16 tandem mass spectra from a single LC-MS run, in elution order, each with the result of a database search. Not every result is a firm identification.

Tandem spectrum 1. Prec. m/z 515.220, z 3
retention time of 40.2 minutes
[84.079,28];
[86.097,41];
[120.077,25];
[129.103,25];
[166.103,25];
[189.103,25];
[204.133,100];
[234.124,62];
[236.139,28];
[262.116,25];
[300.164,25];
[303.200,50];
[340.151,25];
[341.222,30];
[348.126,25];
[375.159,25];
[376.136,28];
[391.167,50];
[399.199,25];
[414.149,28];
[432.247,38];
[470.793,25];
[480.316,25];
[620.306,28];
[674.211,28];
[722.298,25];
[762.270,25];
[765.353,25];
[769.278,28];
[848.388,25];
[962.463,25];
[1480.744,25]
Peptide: NFELDC(cam)DM(ox)AEVGK, very high
Formula: C63H98N16O25S2; Calculated monoisotopic mass: 1542.6330 Da; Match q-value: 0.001; Residues the ladder does not order: N1-F2, L4-C6, D7-A9, G12-K13
Peaks accounted for: 204.133 (y2), 234.124 (a2), 303.200 (y3), 391.167 (b3), 86.097 (immonium L/I), 432.247 (y4), 762.270 (b6-NH3), 129.103 (y1-H2O), 262.116 (b2), 765.353 (y7)

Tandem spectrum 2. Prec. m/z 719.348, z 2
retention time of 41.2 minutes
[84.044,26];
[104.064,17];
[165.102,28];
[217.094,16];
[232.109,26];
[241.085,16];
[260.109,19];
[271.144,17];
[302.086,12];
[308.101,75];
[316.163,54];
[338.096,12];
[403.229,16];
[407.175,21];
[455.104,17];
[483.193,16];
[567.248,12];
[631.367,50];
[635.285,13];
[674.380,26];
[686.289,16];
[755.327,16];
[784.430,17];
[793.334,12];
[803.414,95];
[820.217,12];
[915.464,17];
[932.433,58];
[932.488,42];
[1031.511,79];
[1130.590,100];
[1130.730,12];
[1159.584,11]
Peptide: FC(cam)VVEGDLQTNR, high
Formula: C60H96N18O21S; Calculated monoisotopic mass: 1436.6718 Da; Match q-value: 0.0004; Residues the ladder does not order: F1-C2, G6-R12
Peaks accounted for: 1130.590 (y10), 803.414 (y7), 1031.511 (y9), 308.101 (b2), 932.433 (y8), 84.044 (immonium E-H2O), 407.175 (b3), 635.285 (b5)

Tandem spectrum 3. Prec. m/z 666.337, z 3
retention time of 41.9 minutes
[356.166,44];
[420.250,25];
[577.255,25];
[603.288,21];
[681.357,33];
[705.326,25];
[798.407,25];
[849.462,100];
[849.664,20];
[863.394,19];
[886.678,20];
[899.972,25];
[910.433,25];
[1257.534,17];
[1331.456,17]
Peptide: SGSTPLGASTSTTPAGSVSFGK, low
Peaks accounted for: 849.462 (y9), 681.357 (y7)

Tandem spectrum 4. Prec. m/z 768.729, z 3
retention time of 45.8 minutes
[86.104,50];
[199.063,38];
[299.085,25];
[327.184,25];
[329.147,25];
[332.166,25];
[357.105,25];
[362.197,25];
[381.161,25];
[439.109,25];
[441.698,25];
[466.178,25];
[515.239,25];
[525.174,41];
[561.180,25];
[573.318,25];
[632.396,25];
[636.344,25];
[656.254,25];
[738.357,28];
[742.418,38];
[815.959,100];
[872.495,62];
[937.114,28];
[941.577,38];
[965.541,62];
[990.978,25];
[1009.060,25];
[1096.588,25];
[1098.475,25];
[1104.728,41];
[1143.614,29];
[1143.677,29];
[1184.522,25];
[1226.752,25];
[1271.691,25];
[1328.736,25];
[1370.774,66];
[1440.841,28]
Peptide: DGDSGEIFIVQARPETVQSQK, high
Formula: C98H158N28O36; Calculated monoisotopic mass: 2303.1394 Da; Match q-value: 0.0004; Residues the ladder does not order: D1-S4, G5-E6, I9-V10, A12-Q18, S19-K21
Peaks accounted for: 815.959 (y14++), 872.495 (y15++), 965.541 (y17++), 742.418 (y13++), 1143.614 (y10), 357.105 (b4-H2O), 362.197 (y3), 561.180 (b6), 636.344 (y11++), 656.254 (b7-H2O), 1271.691 (y11)

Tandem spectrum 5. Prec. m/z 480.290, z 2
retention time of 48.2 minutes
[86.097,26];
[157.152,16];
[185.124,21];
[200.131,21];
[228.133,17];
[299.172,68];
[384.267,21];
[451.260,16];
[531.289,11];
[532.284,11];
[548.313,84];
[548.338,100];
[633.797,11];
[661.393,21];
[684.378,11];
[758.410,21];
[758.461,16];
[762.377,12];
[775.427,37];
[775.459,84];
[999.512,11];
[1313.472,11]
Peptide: ALNLPLYR, very high
Formula: C45H74N12O11; Calculated monoisotopic mass: 958.5600 Da; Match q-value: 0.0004; Residues the ladder does not order: A1-L2, L6-R8
Peaks accounted for: 548.313 (y4), 299.172 (b3), 775.427 (y6), 86.097 (immonium L/I), 758.410 (y6-NH3), 185.124 (b2), 661.393 (y5), 228.133 (int LN), 451.260 (y3), 531.289 (y4-NH3)

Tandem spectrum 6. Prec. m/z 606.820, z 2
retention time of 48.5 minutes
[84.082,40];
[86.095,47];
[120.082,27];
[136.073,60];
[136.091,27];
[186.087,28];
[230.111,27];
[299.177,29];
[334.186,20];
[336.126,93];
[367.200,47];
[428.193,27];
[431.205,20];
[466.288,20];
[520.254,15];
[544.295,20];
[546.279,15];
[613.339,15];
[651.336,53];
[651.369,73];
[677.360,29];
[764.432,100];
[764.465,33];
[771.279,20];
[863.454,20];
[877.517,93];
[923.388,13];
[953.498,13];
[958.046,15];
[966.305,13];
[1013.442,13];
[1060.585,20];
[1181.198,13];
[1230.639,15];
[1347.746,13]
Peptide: DGYLIANVYGK, high
Formula: C56H85N13O17; Calculated monoisotopic mass: 1211.6186 Da; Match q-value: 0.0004; Residues the ladder does not order: D1-Y3, A6-V8, Y9-K11
Peaks accounted for: 764.432 (y7), 877.517 (y8), 136.073 (immonium Y), 651.336 (y6), 86.095 (immonium L/I), 367.200 (y3), 84.082 (immonium K-NH3)

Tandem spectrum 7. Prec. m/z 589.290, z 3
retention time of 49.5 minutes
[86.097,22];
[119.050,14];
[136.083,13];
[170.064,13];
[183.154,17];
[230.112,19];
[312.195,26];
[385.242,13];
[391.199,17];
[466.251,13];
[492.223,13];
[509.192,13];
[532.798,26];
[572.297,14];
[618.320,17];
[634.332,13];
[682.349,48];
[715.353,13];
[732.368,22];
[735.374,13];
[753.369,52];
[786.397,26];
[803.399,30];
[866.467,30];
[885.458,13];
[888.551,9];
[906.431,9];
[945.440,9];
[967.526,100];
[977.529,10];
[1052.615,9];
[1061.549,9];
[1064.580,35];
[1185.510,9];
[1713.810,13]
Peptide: EIISEYEVANNLESR, high
Formula: C75H120N20O29; Calculated monoisotopic mass: 1764.8530 Da; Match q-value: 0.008; Residues the ladder does not order: E1-E5, E7-V8, N11-L12, E13-R15
Peaks accounted for: 753.369 (y13-H2O++), 803.399 (y7), 86.097 (immonium L/I), 732.368 (y6), 391.199 (y3), 618.320 (y5), 572.297 (b5), 509.192 (int SEYE), 735.374 (b6), 715.353 (y6-NH3), 885.458 (y8-NH3), 945.440 (b8-H2O)

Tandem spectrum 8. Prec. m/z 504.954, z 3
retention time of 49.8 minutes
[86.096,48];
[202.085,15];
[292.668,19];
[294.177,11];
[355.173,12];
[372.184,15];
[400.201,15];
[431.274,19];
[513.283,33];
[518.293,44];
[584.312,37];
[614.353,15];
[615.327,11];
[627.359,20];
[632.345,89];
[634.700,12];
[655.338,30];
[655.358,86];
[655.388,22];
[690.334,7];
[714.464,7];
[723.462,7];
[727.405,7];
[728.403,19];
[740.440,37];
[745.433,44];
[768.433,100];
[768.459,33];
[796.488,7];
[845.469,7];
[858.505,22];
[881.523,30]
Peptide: RNEIAALINSGINK, high
Formula: C64H113N21O21; Calculated monoisotopic mass: 1511.8420 Da; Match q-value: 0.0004; Residues the ladder does not order: R1-E3, S10-K14
Peaks accounted for: 768.433 (b7), 632.345 (y6), 655.358 (b6), 86.096 (immonium L/I), 518.293 (y5), 745.433 (y7), 584.312 (b5), 740.440 (a7), 513.283 (b4), 881.523 (b8), 858.505 (y8), 627.359 (a6), 728.403 (y7-NH3), 292.668 (b5++), 202.085 (int NS), 400.201 (b3), 727.405 (y7-H2O)

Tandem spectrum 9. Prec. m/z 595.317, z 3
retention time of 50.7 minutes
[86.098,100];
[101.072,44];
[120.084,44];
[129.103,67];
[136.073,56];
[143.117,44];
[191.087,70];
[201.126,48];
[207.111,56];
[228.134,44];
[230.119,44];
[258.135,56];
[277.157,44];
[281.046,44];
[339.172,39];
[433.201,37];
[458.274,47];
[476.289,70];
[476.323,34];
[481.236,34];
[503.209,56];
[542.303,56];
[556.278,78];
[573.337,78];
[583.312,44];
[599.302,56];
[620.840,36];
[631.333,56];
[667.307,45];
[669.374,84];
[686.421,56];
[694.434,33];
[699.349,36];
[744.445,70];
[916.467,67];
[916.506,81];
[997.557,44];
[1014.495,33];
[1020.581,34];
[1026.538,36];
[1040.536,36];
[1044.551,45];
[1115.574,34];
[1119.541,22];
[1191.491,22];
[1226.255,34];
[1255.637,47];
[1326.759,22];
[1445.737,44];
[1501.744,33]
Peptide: VDVQNLAQGDINELGAK, high
Formula: C75H126N22O28; Calculated monoisotopic mass: 1782.9112 Da; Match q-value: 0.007; Residues the ladder does not order: V1-N5, G9-I11, N12-K17
Peaks accounted for: 86.098 (immonium L/I), 556.278 (b5), 129.103 (y1-H2O), 916.467 (y9), 631.333 (y6), 201.126 (y2-NH3), 1044.551 (y10), 101.072 (immonium Q), 1026.538 (y10-H2O), 1115.574 (y11)

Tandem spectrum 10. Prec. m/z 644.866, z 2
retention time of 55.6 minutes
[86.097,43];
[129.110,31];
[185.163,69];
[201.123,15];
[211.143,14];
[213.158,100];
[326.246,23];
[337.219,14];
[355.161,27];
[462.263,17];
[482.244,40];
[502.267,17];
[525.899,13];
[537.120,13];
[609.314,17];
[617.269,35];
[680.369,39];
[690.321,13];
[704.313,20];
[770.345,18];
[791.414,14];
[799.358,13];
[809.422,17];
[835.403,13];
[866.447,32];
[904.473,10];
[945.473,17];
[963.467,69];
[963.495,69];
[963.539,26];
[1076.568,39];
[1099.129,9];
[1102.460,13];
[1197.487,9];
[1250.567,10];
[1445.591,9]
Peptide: IVLPGEAFDSLK, high
Formula: C60H97N13O18; Calculated monoisotopic mass: 1287.7075 Da; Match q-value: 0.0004; Residues the ladder does not order: I1-V2, P4-E6, D9-K12
Peaks accounted for: 213.158 (b2), 185.163 (a2), 963.467 (y9), 86.097 (immonium L/I), 482.244 (y9++), 1076.568 (y10), 680.369 (y6), 355.161 (int PGEA), 326.246 (b3), 462.263 (y4), 945.473 (y9-H2O), 609.314 (y5), 201.123 (int SL), 211.143 (int LP)

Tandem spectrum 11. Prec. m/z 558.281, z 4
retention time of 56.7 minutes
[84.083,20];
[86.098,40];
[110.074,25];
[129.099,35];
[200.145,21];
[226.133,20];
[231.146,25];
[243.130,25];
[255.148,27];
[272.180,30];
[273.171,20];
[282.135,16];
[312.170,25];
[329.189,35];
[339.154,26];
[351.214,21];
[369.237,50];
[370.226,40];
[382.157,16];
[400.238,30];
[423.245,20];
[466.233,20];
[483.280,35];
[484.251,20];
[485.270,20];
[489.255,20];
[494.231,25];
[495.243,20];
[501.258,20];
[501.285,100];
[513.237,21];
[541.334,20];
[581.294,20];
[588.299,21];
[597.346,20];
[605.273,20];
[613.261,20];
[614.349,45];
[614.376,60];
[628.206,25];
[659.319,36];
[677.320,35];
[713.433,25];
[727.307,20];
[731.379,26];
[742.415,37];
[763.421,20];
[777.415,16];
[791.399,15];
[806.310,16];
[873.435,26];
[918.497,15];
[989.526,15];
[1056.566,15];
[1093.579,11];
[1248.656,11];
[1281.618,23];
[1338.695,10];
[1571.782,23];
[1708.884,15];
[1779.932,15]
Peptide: QTTAFGAPVWDDNNVITAGPR, high
Formula: C98H148N28O32; Calculated monoisotopic mass: 2229.0814 Da; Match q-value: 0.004; Residues the ladder does not order: Q1-A7, P8-V9, W10-N14, V15-I16, G19-R21
Peaks accounted for: 501.285 (y5), 86.098 (immonium L/I), 659.319 (b7-H2O), 329.189 (y3), 677.320 (b7), 400.238 (y4), 255.148 (y2-NH3), 873.435 (b9), 713.433 (y7), 312.170 (y3-NH3), 484.251 (y5-NH3), 597.346 (y6-NH3), 613.261 (int PVWDD), 727.307 (int PVWDDN)

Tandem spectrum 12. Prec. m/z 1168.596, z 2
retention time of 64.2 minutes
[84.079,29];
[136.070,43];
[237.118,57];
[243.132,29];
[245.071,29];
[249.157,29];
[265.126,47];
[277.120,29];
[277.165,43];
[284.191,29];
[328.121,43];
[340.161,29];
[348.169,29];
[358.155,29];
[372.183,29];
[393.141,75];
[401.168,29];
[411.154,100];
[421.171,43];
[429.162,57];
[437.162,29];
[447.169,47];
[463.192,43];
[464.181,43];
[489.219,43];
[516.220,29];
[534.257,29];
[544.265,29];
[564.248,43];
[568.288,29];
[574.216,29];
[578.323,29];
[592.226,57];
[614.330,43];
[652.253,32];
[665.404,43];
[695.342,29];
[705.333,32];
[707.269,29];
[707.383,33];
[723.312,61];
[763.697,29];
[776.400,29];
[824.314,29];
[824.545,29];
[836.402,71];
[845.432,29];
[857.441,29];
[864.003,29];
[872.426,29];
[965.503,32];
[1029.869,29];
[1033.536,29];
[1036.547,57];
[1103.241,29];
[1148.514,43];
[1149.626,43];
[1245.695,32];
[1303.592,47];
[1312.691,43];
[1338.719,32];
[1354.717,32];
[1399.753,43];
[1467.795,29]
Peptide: EDTTYIITSYLNKEELFEK, high
Formula: C106H162N22O37; Calculated monoisotopic mass: 2335.1471 Da; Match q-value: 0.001; Residues the ladder does not order: E1-T4, Y5-I6, T8-S9, N12-K19
Peaks accounted for: 836.402 (b7), 723.312 (b6), 429.162 (b4-H2O), 592.226 (b5-H2O), 1036.547 (y8), 447.169 (b4), 1149.626 (y9), 1312.691 (y10)

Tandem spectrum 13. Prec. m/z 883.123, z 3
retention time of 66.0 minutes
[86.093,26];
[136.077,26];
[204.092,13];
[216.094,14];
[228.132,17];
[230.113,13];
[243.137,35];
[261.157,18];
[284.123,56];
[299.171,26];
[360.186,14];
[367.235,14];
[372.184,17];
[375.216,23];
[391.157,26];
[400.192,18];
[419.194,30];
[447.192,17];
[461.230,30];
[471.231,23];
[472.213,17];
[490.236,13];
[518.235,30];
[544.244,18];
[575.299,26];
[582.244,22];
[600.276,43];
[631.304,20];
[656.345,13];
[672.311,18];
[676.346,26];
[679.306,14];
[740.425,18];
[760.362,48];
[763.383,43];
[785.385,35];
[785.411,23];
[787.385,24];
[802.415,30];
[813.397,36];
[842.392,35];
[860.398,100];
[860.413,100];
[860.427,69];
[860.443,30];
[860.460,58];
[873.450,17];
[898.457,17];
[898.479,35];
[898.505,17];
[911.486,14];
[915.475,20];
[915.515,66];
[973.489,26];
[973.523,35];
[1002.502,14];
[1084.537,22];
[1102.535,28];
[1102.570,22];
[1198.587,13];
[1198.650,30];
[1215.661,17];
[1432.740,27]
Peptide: LNAIFNEIPADYAIELPSTNAENK, high
Formula: C118H183N29O40; Calculated monoisotopic mass: 2646.3177 Da; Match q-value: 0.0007; Residues the ladder does not order: L1-N2, I4-E7, I8-D11, Y12-I14, P17-N20, A21-E22, N23-K24
Peaks accounted for: 860.413 (y8), 284.123 (int PAD), 785.385 (b7-NH3), 842.392 (y8-H2O), 461.230 (y4), 802.415 (b7), 1102.535 (y10), 136.077 (immonium Y), 299.171 (b3), 973.489 (y9), 1084.537 (y10-H2O), 631.304 (int PADYAI), 261.157 (y2), 228.132 (b2), 372.184 (y3-H2O), 898.457 (b8-NH3), 656.345 (b6-NH3), 1198.587 (b11)

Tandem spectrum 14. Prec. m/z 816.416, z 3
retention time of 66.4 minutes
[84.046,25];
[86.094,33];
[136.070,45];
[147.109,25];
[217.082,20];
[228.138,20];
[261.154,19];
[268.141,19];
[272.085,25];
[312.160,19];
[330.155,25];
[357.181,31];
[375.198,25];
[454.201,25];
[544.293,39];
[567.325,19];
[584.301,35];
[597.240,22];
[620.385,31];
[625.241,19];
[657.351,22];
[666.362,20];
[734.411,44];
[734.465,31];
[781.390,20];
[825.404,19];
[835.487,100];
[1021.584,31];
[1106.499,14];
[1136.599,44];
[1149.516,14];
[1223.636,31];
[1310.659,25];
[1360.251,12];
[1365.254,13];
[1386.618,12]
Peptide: ENLNIFVSGYSSDSVTNNVLFK, high
Formula: C109H167N27O37; Calculated monoisotopic mass: 2446.2016 Da; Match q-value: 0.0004; Residues the ladder does not order: E1-L3, N4-I5, F6-Y10, S14-V15, N18-K22
Peaks accounted for: 835.487 (y7), 734.411 (y6), 1136.599 (y10), 584.301 (b5), 86.094 (immonium L/I), 357.181 (b3), 620.385 (y5), 1021.584 (y9), 1223.636 (y11), 84.046 (immonium E-H2O), 454.201 (b4-NH3), 1310.659 (y12)

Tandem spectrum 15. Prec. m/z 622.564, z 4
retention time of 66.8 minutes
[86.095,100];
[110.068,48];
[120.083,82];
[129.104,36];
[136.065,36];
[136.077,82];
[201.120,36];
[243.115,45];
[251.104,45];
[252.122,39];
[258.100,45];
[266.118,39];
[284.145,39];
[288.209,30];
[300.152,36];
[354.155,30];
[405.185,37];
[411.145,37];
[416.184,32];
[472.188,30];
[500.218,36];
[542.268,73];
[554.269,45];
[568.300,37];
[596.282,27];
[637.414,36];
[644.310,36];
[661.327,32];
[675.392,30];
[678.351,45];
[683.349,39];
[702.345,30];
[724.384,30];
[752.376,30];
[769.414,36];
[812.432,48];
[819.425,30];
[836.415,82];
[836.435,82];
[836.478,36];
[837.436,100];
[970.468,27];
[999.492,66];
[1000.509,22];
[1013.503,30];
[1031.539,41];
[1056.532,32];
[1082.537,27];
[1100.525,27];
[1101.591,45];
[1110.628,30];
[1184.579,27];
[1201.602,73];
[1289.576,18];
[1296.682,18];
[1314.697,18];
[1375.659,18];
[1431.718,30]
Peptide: GLQENQVFAADLTTYGTENFLR, high
Formula: C110H167N29O37; Calculated monoisotopic mass: 2486.2078 Da; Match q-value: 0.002; Residues the ladder does not order: G1-N5, Q6-D11, G16-T17, E18-F20, L21-R22
Peaks accounted for: 86.095 (immonium L/I), 120.083 (immonium F), 136.077 (immonium Y), 836.435 (y7), 542.268 (b5), 1201.602 (y10), 999.492 (y8), 678.351 (y5), 661.327 (y5-NH3), 752.376 (b7-NH3), 288.209 (y2), 970.468 (b9-NH3), 1100.525 (y9), 1184.579 (y10-NH3), 1082.537 (y9-H2O), 1296.682 (y11-H2O), 1314.697 (y11)

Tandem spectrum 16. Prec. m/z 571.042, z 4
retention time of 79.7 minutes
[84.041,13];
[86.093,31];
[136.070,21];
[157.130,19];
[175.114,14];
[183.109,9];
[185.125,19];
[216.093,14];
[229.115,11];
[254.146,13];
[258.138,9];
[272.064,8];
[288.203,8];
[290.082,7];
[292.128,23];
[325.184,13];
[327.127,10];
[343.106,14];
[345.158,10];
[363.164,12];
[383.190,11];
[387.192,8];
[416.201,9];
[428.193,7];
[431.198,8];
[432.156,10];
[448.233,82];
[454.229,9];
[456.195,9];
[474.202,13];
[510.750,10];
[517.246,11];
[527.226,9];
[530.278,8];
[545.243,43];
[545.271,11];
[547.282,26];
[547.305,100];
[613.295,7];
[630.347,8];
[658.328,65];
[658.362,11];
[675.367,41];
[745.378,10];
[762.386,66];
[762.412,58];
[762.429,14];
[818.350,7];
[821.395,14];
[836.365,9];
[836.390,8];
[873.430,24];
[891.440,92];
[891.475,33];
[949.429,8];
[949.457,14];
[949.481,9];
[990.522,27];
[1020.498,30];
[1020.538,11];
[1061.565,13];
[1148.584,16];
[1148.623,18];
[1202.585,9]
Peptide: AIEC(cam)AIYQAISAVESQVC(cam)LR, very high
Formula: C97H161N27O32S2; Calculated monoisotopic mass: 2280.1242 Da; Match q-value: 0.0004; Residues the ladder does not order: A1-C4, L19-R20
Peaks accounted for: 547.305 (y4), 891.440 (y7), 448.233 (y3), 762.386 (y6), 658.328 (b6), 545.243 (b5), 675.367 (y5), 1020.498 (b9), 990.522 (y8), 873.430 (y7-H2O), 1148.584 (y10), 821.395 (b7), 949.457 (b8), 1061.565 (y9), 474.202 (b4), 517.246 (a5), 745.378 (y6-NH3), 456.195 (b4-H2O), 1202.585 (b11-H2O), 527.226 (b5-H2O), 530.278 (y4-NH3), 288.203 (y2), 387.192 (int SAVE), 290.082 (int EC(cam))

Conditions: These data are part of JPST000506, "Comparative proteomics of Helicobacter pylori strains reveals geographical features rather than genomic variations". Recorded for this sample: organism: Helicobacter pylori. Proteolysis: trypsin.